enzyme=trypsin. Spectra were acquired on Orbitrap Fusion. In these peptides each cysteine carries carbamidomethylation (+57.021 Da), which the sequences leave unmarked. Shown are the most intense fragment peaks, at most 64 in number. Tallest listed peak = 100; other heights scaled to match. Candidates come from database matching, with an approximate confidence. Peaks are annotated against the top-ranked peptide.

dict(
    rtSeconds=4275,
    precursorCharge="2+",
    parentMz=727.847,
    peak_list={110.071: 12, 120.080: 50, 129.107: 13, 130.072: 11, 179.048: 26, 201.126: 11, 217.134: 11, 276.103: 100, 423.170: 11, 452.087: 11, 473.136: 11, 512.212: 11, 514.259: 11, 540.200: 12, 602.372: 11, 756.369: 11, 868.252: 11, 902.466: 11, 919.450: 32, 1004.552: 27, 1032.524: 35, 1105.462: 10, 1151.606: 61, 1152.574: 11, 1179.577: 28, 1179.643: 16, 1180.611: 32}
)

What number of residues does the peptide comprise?
Residue count: 11.

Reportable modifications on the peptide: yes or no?
No, none to report.

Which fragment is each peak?
m/z 179.048: y1 +C
m/z 276.103: y2 +P
m/z 423.170: y3 +F
m/z 514.259: b4
m/z 919.450: b7 +LEY
m/z 1032.524: b8 +L
m/z 120.080: immonium F

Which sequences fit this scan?
RLEDLEYLFPC
ID confidence: 99%

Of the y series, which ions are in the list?
y1, y2 and y3.